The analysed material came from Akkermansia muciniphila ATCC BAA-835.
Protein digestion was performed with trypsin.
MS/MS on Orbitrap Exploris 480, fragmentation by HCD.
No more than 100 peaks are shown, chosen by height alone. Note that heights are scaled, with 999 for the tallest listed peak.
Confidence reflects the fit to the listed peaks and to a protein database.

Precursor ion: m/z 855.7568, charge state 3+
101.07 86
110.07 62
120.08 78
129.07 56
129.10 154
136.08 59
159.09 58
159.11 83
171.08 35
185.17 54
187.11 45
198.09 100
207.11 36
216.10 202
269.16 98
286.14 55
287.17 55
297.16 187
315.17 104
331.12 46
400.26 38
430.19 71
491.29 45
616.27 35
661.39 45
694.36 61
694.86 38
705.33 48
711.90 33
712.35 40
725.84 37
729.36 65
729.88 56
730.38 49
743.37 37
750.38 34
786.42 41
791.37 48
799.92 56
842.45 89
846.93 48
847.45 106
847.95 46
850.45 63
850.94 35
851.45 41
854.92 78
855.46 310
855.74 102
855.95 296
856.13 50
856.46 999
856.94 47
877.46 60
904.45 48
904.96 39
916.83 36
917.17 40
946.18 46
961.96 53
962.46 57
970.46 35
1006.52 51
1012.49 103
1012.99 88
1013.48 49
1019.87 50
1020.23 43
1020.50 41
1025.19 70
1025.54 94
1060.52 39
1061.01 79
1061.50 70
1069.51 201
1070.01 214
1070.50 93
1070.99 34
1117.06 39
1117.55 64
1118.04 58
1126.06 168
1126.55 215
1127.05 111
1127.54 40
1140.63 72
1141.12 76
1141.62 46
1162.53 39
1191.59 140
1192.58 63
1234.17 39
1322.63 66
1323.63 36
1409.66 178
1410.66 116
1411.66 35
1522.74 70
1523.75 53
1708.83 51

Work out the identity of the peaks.
491.29 -> y4 | 661.39 -> y6 +GL | 877.46 -> y8 +SE | 1006.52 -> y9 +E | 1191.59 -> y11 +GQ | 1322.63 -> y12 +M | 1409.66 -> y13 +S | 705.33 -> y13^2 | 1522.74 -> y14 +L | 1708.83 -> y15 +W | 904.45 -> y16^2 +V | 961.96 -> y17^2 +D | 1012.49 -> y18^2 +T | 1069.51 -> y19^2 +N | 1126.06 -> y20^2 +I | 129.07 -> b2 +GA | 216.10 -> b3 +S | 315.17 -> b4 +V | 129.10 -> y1-18 | 1117.55 -> y10-17 | 1060.52 -> y19-18^2 | 1061.01 -> y19-17^2 | 1117.06 -> y20-18^2 | 198.09 -> b3-18 | 297.16 -> b4-18 | 101.07 -> a2 | 287.17 -> a4 | 159.11 -> internal SV-28 | 187.11 -> internal SV | 331.12 -> internal NTD | 430.19 -> internal NTDV | 159.09 -> Imm-W | 904.96 -> y16^2 M+1 | 962.46 -> y17^2 M+1 | 1012.99 -> y18^2 M+1 | 1070.01 -> y19^2 M+1 | 1126.55 -> y20^2 M+1 | 1127.05 -> y20^2 M+2 | 1127.54 -> y20^2 M+3 | 1192.58 -> y11 M+1 | 1323.63 -> y12 M+1 | 1410.66 -> y13 M+1 | 1411.66 -> y13 M+2

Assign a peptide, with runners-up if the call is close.
GASVINTDVWLSMGQESEGLSKEK (99%)